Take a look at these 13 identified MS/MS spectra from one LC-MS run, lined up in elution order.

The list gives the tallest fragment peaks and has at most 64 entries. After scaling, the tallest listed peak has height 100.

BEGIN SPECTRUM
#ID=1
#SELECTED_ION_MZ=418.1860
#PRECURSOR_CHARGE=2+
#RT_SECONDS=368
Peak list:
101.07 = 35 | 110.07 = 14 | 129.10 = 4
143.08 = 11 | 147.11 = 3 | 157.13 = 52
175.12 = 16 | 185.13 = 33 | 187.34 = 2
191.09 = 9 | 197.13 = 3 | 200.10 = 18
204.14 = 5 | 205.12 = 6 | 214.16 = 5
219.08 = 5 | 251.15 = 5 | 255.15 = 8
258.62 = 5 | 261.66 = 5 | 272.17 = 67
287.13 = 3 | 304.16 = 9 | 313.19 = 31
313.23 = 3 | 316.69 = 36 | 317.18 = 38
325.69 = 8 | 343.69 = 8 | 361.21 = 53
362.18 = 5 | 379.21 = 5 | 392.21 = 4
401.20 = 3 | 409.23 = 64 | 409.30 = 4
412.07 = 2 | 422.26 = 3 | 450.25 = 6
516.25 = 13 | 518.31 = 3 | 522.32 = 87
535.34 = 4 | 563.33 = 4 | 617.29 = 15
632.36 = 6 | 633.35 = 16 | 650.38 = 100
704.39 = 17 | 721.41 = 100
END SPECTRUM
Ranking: {"SMTPDER": 0.90}
Molecular formula: C32H54N10O14S | Calculated mass: 834.3542 Da | Precursor error: +3.9 ppm | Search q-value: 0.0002 | Species: Acididesulfobacillus acetoxydans
Fragment assignments: 175.12 y1, 304.16 y2, 516.25 y4, 258.62 y4^2+, 617.29 y5, 219.08 b2, 287.13 y2-17, 191.09 a2
Probably co-isolated: IAQIHPR/2 at m/z 417.75, with 185.13 b2, 272.17 y2, 313.19 b3, 409.23 y3, 522.32 y4, 563.33 b5, 650.38 y5, 721.41 y6

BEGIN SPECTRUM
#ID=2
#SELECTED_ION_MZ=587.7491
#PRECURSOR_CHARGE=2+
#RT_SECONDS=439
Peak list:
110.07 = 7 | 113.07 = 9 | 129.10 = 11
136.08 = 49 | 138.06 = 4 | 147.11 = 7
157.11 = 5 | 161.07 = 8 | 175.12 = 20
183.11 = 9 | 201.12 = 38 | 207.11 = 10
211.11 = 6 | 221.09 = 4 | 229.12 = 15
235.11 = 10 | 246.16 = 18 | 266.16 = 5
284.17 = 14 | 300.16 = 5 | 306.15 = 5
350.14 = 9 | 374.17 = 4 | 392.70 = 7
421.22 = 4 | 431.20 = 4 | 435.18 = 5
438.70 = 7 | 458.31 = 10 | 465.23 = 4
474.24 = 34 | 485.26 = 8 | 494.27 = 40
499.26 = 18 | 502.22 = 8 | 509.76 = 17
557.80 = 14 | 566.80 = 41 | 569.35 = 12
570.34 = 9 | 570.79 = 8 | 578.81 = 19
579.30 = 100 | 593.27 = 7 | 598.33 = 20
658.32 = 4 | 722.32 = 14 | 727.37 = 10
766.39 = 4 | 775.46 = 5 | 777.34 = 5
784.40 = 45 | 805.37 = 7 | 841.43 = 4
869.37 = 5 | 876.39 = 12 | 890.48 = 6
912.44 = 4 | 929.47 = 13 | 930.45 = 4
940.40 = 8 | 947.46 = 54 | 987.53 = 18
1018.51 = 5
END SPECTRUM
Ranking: {"YAAM[+15.9949]EAEM[+15.9949]AR": 0.99}
Molecular formula: C47H75N13O18S2 | Calculated mass: 1173.4794 Da | Precursor error: +3.6 ppm | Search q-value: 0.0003 | Species: Acididesulfobacillus acetoxydans
Fragment assignments: 175.12 y1, 246.16 y2, 593.27 y5, 722.32 y6, 869.37 y7, 435.18 y7^2+, 940.40 y8, 235.11 b2, 306.15 b3, 157.11 y1-18, 658.32 y6-64, 876.39 y8-64, 207.11 a2, 136.08 immonium Y
Probably co-isolated: EVYGEVSQHK/2 at m/z 588.29, with 147.11 y1, 229.12 b2, 284.17 y2, 499.26 y4, 598.33 y5, 727.37 y6, 784.40 y7, 947.46 y8

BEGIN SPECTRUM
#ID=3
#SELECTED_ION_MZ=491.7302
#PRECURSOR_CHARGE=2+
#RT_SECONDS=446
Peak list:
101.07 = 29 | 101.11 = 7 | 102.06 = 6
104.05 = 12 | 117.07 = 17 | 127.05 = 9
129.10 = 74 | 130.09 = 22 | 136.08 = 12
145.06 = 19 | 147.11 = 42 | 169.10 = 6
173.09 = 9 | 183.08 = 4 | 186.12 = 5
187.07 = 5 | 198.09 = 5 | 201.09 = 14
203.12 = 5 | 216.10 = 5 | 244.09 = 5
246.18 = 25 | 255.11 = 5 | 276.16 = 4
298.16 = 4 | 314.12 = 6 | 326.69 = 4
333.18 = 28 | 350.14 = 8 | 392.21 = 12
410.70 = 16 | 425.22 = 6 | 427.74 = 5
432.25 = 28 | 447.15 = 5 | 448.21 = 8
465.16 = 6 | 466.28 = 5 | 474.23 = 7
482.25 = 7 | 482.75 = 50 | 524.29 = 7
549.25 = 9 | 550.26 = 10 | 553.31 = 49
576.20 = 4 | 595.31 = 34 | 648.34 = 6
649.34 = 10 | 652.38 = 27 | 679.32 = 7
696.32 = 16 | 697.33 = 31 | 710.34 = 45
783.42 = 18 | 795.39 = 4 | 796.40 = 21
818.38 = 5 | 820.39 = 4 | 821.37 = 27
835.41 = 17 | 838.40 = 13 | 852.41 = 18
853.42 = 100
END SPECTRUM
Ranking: {"GSQDYGEVK": 0.99}
Molecular formula: C41H63N11O17 | Calculated mass: 981.4403 Da | Precursor error: +5.6 ppm | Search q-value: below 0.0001 | Species: Acididesulfobacillus acetoxydans
Fragment assignments: 147.11 y1, 246.18 y2, 432.25 y4, 595.31 y5, 298.16 y5^2+, 710.34 y6, 838.40 y7, 145.06 b2, 129.10 y1-18, 130.09 y1-17, 820.39 y7-18, 821.37 y7-17, 410.70 y7-18^2+, 127.05 b2-18, 255.11 b3-18, 117.07 a2, 350.14 YGE internal, 465.16 DYGE internal, 101.07 immonium Q, 101.11 immonium K, 102.06 immonium E, 136.08 immonium Y
Probably co-isolated: KGVFTDGEK/2 at m/z 490.76, with 186.12 b2, 276.16 y2, 333.18 y3, 448.21 y4, 549.25 y5, 648.34 b6, 696.32 y6, 795.39 y7, 852.41 y8

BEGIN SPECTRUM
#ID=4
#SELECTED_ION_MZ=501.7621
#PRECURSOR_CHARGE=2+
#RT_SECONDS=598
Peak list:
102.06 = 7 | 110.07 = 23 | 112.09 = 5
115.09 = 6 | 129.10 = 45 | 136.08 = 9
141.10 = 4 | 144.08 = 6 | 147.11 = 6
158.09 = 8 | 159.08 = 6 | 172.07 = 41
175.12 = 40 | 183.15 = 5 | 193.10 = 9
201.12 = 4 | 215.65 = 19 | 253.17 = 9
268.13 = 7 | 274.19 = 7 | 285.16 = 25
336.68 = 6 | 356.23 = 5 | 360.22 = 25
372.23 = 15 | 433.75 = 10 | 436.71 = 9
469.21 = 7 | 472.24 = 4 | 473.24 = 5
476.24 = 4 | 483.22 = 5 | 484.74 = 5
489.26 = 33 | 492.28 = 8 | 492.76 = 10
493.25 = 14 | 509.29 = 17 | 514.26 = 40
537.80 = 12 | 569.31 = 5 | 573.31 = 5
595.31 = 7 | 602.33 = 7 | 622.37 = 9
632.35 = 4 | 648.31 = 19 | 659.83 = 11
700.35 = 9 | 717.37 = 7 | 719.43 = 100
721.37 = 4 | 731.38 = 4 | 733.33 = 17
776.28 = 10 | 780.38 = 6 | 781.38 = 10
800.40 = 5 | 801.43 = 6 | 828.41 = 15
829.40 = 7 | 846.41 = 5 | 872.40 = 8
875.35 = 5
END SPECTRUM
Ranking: {"LREDWQR": 0.90}
Molecular formula: C43H67N15O13 | Calculated mass: 1001.5043 Da | Precursor error: +5.4 ppm | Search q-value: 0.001 | Species: Acididesulfobacillus acetoxydans
Fragment assignments: 175.12 y1, 489.26 y3, 733.33 y5, 514.26 b4, 700.35 b5, 158.09 y1-17, 472.24 y3-17, 872.40 y6-17, 436.71 y6-17^2+, 253.17 b2-17, 492.76 precursor-18^2+, 493.25 precursor-17^2+, 102.06 immonium E, 112.09 immonium R-17
Probably co-isolated: NGLPLHGPAK/2 at m/z 502.29, with 147.11 y1, 172.07 b2, 285.16 b3, 372.23 y4, 509.29 y5, 622.37 y6, 632.35 b6, 719.43 y7

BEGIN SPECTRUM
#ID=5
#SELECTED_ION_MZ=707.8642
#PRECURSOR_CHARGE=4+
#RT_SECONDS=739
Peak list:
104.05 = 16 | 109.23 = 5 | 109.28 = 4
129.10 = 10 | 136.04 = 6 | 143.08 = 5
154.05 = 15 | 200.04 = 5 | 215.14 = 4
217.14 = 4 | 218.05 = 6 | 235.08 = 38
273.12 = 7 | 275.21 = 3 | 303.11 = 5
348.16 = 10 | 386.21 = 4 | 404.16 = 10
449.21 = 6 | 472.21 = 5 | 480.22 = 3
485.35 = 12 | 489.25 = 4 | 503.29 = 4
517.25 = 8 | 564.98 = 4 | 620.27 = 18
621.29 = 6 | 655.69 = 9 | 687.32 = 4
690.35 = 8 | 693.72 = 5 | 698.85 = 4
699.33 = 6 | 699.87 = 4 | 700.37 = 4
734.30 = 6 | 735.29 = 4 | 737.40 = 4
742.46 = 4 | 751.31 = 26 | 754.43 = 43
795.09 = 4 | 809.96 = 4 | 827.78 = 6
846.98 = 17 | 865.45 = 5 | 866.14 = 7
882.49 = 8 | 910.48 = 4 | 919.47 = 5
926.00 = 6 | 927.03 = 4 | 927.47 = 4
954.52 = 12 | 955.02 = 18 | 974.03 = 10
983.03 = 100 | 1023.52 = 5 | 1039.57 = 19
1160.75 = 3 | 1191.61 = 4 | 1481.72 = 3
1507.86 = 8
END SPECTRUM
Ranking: {"SM[+15.9949]ITGNMIGGSAGQPPKKDEAAGEPLKK": 0.99}
Molecular formula: C119H202N34O41S2 | Calculated mass: 2827.4208 Da | Precursor error: +2.4 ppm | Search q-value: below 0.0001
Fragment assignments: 275.21 y2, 485.35 y4, 742.46 y7, 1507.86 y14, 754.43 y14^2+, 503.29 y14^3+, 846.98 y16^2+, 882.49 y17^2+, 926.00 y18^2+, 954.52 y19^2+, 983.03 y20^2+, 655.69 y20^3+, 1039.57 y21^2+, 827.78 y25^3+, 235.08 b2, 348.16 b3, 449.21 b4, 620.27 b6, 751.31 b7, 129.10 y1-18, 809.96 y15-17^2+, 974.03 y20-18^2+, 687.32 b7-64, 734.30 b7-17, 143.08 AA internal, 215.14 IT internal, 273.12 TGN internal, 303.11 GNM internal, 404.16 TGNM internal, 104.05 immonium M, 955.02 y19^2+ iso1

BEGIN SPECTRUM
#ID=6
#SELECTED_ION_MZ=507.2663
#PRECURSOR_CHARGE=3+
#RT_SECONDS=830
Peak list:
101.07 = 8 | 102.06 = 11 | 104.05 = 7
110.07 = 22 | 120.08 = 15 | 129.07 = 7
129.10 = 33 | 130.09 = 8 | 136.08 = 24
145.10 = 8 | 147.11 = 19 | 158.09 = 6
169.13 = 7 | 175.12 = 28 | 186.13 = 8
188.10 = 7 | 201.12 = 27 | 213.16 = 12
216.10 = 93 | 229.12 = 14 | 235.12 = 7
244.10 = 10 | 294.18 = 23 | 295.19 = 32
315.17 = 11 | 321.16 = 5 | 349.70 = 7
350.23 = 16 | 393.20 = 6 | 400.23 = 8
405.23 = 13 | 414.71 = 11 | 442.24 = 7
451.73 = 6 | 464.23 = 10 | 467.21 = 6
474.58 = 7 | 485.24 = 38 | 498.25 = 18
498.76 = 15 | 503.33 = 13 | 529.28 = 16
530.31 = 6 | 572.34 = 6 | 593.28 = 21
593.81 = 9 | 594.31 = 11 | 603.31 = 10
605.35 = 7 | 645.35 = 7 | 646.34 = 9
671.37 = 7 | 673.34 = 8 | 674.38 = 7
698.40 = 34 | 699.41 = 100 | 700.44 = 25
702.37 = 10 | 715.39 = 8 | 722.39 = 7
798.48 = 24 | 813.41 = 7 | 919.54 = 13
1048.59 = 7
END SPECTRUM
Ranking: {"VENEEGYPVLSKR": 0.99}
Molecular formula: C66H106N18O23 | Calculated mass: 1518.7678 Da | Precursor error: +6.1 ppm | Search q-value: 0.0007 | Species: Acididesulfobacillus acetoxydans
Fragment assignments: 175.12 y1, 503.33 y4, 350.23 y6^2+, 919.54 y8, 1048.59 y9, 646.34 y11^2+, 229.12 b2, 673.34 b12^2+, 158.09 y1-17, 201.12 a2, 315.17 a3, 102.06 immonium E, 136.08 immonium Y

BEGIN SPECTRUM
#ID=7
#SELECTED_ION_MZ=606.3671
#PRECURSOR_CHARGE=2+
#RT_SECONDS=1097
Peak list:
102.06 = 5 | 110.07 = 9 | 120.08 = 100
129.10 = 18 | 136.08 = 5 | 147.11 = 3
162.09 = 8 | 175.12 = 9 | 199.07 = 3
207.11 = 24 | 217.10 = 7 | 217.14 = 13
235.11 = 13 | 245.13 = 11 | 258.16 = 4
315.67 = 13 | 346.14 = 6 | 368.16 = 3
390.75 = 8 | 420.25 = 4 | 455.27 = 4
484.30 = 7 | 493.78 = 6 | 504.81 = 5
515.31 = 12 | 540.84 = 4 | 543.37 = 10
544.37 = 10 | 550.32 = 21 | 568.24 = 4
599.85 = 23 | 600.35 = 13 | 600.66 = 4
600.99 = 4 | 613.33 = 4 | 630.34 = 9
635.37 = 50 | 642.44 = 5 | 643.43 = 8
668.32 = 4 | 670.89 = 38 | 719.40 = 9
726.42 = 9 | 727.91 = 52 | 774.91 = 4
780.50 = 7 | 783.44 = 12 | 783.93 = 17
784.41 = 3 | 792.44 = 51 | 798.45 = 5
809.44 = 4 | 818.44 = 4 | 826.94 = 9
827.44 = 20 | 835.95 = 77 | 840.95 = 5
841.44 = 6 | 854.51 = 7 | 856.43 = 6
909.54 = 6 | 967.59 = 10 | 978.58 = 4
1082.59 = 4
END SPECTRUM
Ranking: {"MLLKLEHLSK": 0.90}
Molecular formula: C55H98N14O14S | Calculated mass: 1210.7108 Da | Precursor error: +7.3 ppm | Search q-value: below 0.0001 | Species: Acididesulfobacillus acetoxydans
Fragment assignments: 147.11 y1, 484.30 y4, 613.33 y5, 726.42 y6, 854.51 y7, 967.59 y8, 540.84 y9^2+, 245.13 b2, 978.58 b8, 129.10 y1-18, 217.14 a2, 102.06 immonium E, 110.07 immonium H

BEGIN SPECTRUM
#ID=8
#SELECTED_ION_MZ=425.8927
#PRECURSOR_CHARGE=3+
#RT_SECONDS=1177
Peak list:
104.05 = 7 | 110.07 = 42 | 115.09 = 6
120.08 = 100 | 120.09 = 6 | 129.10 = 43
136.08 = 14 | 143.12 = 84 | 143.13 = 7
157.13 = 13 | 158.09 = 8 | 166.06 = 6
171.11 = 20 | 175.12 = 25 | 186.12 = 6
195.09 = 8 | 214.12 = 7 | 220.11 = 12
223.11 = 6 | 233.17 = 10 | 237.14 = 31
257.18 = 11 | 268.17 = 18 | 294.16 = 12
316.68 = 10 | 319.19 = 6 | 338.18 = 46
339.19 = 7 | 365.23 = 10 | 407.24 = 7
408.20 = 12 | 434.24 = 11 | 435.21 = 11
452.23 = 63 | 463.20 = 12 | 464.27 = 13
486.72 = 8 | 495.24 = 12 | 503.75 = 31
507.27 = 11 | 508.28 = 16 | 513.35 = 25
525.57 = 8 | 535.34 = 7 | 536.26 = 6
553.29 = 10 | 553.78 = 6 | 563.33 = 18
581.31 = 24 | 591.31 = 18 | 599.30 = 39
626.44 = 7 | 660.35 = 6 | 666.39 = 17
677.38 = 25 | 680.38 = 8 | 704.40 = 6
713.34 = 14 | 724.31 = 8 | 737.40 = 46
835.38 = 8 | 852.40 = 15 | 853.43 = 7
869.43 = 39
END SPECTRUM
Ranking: {"GIVHGVNFNYR": 0.99}
Molecular formula: C58H86N18O15 | Calculated mass: 1274.6520 Da | Precursor error: +3.3 ppm | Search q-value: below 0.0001 | Species: Acididesulfobacillus acetoxydans
Fragment assignments: 175.12 y1, 338.18 y2, 452.23 y3, 599.30 y4, 713.34 y5, 869.43 y7, 503.75 y8^2+, 553.29 y9^2+, 171.11 b2, 407.24 b4, 464.27 b5, 563.33 b6, 677.38 b7, 339.19 b7^2+, 158.09 y1-17, 435.21 y3-17, 852.40 y7-17, 495.24 y8-17^2+, 660.35 b7-17, 143.12 a2, 535.34 a6, 186.12 VN-28 internal, 195.09 HG internal, 214.12 VN internal, 237.14 VH internal, 294.16 VHG internal, 408.20 HGVN internal, 110.07 immonium H, 120.08 immonium F, 136.08 immonium Y

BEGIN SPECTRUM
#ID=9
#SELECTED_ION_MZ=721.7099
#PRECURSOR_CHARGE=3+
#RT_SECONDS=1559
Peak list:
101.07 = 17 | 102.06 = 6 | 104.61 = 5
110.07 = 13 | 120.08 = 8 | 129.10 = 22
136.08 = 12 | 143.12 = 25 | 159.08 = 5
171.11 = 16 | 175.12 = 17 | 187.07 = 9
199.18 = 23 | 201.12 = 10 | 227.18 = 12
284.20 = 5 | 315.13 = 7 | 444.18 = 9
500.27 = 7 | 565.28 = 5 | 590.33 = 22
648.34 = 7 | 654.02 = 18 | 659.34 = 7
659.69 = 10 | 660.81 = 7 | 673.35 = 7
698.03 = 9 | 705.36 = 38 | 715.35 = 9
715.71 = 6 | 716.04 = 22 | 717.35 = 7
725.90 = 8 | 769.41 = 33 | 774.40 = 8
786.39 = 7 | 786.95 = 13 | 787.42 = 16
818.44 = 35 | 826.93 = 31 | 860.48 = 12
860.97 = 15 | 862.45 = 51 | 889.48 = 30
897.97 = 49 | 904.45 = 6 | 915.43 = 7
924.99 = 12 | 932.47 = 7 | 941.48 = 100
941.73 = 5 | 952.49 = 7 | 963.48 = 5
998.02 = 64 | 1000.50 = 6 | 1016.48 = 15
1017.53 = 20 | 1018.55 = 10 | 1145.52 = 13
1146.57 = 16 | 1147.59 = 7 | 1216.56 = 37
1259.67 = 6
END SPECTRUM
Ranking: {"ADQEFKGKIEQALDNSTLR": 0.99}
Molecular formula: C92H151N27O33 | Calculated mass: 2162.0968 Da | Precursor error: +5.1 ppm | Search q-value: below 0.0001 | Species: Acididesulfobacillus acetoxydans
Fragment assignments: 175.12 y1, 590.33 y5, 705.36 y6, 818.44 y7, 889.48 y8, 1259.67 y11, 786.95 y14^2+, 860.48 y15^2+, 924.99 y16^2+, 659.69 y17^3+, 698.03 y18^3+, 187.07 b2, 315.13 b3, 444.18 b4, 904.45 b8, 1017.53 b9, 1146.57 b10, 673.35 b12^2+, 1000.50 b9-17, 500.27 b9-18^2+, 565.28 b10-17^2+, 159.08 a2, 715.71 precursor-18^3+, 716.04 precursor-17^3+, 101.07 immonium Q, 102.06 immonium E, 120.08 immonium F
Probably co-isolated: LIAETEAETFYR/2 at m/z 721.87, with 227.18 b2, 915.43 y7, 1016.48 y8, 1145.52 y9, 1216.56 y10

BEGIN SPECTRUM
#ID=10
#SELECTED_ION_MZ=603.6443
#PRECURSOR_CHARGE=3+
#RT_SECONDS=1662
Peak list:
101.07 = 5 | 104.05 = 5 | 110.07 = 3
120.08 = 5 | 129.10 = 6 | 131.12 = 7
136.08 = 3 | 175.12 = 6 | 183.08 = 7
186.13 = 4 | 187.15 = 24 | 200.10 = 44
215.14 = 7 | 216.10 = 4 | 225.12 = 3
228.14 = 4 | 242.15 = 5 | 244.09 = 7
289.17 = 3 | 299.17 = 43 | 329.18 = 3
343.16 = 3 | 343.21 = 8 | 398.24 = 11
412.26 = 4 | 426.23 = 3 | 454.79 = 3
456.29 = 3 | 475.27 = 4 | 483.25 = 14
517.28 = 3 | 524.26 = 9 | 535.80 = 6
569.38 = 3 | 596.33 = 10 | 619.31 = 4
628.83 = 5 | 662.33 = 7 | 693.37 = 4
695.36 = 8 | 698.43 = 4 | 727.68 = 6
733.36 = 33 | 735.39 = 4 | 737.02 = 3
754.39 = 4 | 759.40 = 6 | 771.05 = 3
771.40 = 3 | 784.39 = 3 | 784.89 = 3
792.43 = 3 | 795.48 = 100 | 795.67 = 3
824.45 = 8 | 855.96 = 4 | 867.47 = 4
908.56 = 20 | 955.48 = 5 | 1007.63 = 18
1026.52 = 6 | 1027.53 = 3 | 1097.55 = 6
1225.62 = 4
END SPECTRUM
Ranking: {"LQDQVQAAMEVIGHNR": 0.99}
Molecular formula: C75H125N25O25S | Calculated mass: 1807.8999 Da | Precursor error: +6.2 ppm | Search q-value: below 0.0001 | Species: Acididesulfobacillus acetoxydans
Fragment assignments: 175.12 y1, 289.17 y2, 426.23 y3, 483.25 y4, 596.33 y5, 824.45 y7, 955.48 y8, 1026.52 y9, 1097.55 y10, 1225.62 y11, 784.39 y14^2+, 242.15 b2, 225.12 b2-17, 329.18 a3, 101.07 immonium Q, 104.05 immonium M, 110.07 immonium H, 784.89 y14^2+ iso1
Probably co-isolated: AQVLPELIPAR/2 at m/z 603.87, with 200.10 b2, 299.17 b3, 343.21 y3, 412.26 b4, 456.29 y4, 569.38 y5, 698.43 y6, 795.48 y7, 908.56 y8, 1007.63 y9

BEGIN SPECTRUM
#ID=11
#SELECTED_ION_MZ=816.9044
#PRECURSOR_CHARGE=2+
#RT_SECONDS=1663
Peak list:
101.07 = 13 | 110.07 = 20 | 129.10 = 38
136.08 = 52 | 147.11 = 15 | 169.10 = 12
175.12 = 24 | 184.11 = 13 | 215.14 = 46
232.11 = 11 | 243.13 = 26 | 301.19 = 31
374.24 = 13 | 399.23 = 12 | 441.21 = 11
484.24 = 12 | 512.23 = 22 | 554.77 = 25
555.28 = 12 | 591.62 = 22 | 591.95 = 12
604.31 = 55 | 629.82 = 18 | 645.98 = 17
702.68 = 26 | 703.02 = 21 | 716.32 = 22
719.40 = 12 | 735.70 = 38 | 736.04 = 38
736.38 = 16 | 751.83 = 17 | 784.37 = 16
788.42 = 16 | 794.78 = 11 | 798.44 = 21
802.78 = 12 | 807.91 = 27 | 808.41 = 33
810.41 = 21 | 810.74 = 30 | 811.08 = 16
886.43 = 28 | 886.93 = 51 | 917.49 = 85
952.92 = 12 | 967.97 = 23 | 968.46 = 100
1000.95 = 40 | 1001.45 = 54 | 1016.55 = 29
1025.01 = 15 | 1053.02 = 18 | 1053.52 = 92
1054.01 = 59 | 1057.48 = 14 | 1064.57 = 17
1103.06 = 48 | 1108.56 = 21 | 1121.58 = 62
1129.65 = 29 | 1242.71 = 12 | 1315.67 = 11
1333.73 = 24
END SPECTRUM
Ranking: {"GPYGHGFPLEQFAGR": 0.90}
Molecular formula: C76H105N21O20 | Calculated mass: 1631.7845 Da | Precursor error: +6.0 ppm | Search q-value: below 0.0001 | Species: Acididesulfobacillus acetoxydans
Fragment assignments: 175.12 y1, 917.49 y8, 1064.57 y9, 1121.58 y10, 629.82 y11^2+, 1315.67 y12, 512.23 b5, 716.32 b7, 484.24 a5, 807.91 precursor-18^2+, 101.07 immonium Q, 110.07 immonium H, 136.08 immonium Y, 808.41 precursor-18^2+ iso1

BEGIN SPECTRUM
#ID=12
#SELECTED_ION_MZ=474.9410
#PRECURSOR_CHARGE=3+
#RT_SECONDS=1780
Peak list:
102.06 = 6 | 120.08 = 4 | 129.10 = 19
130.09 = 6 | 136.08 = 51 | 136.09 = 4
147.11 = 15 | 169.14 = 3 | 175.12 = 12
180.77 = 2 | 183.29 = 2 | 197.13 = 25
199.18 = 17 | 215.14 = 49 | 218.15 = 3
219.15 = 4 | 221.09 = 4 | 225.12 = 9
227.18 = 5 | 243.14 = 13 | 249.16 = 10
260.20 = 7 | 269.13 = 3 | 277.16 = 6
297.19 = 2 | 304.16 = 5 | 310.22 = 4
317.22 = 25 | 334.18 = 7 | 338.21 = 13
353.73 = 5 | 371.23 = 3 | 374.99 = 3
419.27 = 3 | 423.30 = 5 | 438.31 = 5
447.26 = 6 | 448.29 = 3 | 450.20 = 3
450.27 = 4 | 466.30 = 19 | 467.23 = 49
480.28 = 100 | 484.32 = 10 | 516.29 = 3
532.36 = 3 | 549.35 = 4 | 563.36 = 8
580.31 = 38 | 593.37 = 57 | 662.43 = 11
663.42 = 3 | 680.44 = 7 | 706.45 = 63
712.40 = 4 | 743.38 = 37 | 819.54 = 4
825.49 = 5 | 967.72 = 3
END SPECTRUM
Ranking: {"ELKLPVYLYER": 0.99}
Molecular formula: C68H107N15O18 | Calculated mass: 1421.7919 Da | Precursor error: +6.5 ppm | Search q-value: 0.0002 | Species: Acididesulfobacillus acetoxydans
Fragment assignments: 175.12 y1, 304.16 y2, 467.23 y3, 580.31 y4, 743.38 y5, 243.14 b2, 371.23 b3, 484.32 b4, 680.44 b6, 450.20 y3-17, 225.12 b2-18, 466.30 b4-18, 563.36 b5-18, 662.43 b6-18, 825.49 b7-18, 102.06 a1, 215.14 a2, 169.14 PV-28 internal, 197.13 PV internal, 249.16 YL-28 internal, 277.16 YL internal, 310.22 LPV internal, 438.31 KLPV internal, 136.08 immonium Y
Probably co-isolated: ELLIYGLK/2 at m/z 474.79, with 147.11 y1, 260.20 y2, 317.22 y3, 480.28 y4, 593.37 y5, 706.45 y6

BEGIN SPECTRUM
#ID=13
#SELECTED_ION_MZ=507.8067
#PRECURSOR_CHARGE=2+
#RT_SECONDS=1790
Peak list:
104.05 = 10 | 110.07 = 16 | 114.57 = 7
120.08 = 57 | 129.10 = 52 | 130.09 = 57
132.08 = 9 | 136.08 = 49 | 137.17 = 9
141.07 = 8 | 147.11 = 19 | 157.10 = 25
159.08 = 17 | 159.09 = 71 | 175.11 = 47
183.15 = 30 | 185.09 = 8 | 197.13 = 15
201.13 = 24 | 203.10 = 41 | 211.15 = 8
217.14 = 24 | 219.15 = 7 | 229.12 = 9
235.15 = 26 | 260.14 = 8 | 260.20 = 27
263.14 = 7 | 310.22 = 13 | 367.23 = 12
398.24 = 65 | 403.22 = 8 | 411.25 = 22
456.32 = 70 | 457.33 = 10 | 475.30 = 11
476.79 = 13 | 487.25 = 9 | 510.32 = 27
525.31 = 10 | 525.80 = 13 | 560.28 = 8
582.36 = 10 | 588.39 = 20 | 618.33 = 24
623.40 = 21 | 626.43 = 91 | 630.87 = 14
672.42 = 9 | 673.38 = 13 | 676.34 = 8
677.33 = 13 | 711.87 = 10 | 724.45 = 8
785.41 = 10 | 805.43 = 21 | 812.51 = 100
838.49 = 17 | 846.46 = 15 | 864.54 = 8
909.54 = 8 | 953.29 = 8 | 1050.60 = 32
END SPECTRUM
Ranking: {"TTWGLPVIK": 0.99}
Molecular formula: C49H79N11O12 | Calculated mass: 1013.5910 Da | Precursor error: +7.8 ppm | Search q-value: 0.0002 | Species: Acididesulfobacillus acetoxydans
Fragment assignments: 147.11 y1, 260.20 y2, 456.32 y4, 626.43 y6, 812.51 y7, 203.10 b2, 129.10 y1-18, 130.09 y1-17, 398.24 y7-17^2+, 185.09 b2-18, 175.11 a2, 183.15 LP-28 internal, 197.13 PV internal, 211.15 LP internal, 310.22 LPV internal, 159.09 immonium W
Probably co-isolated: YVPLGEYLLTAKR/3 at m/z 508.29, with 263.14 b2, 475.30 y4, 588.39 y5, 864.54 y7, 1050.60 y9

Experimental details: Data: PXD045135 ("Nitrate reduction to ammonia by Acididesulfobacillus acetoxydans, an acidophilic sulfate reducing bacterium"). Sample organism: Acididesulfobacillus acetoxydans. Conditions of this sample: strain: DSM 29876; material: cells; medium: anoxic basal medium with glycerol and yeast extract; time: mid-exponential phase; treatment: nitrate as electron acceptor (20 mM nitrate). Proteins were digested with trypsin. These are HCD spectra acquired on Orbitrap Exploris 480.